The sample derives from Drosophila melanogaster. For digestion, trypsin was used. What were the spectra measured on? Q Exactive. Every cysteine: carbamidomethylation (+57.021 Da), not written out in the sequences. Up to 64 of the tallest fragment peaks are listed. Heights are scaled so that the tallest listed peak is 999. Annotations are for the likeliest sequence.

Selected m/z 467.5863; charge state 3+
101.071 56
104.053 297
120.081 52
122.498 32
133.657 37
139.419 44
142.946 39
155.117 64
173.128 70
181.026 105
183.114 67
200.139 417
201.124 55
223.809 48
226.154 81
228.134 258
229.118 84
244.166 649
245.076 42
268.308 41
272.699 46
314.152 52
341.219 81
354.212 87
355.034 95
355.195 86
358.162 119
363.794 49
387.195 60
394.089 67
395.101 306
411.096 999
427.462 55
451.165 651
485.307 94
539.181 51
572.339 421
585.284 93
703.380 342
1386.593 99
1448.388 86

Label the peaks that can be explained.
y2 +PK 244.166
y4 +IQ 485.307
y5 +S 572.339
y6 +M 703.380
b2 +NI 228.134
b3 +L 341.219
b5 +DE 585.284
y2-H2O 226.154
y3-H2O 354.212
y3-NH3 355.195
a2 200.139
internal SI-CO 173.128
internal SI-H2O 183.114
internal SI 201.124
internal LD 229.118
internal DE 245.076
internal LDE 358.162
Q immonium 101.071
M immonium 104.053

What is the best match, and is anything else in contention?
NILDEIMSIQPK
Confidence: 99%

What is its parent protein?
Male fertility factor kl3 (kl-3, A8Y5B7), residues 4299 to 4310.

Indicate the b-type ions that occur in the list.
b2, b3 and b5.

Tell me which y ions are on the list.
y2, y4, y5 and y6.

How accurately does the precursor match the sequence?
The m/z should be 467.5866 in theory, so the error is -0.7 ppm.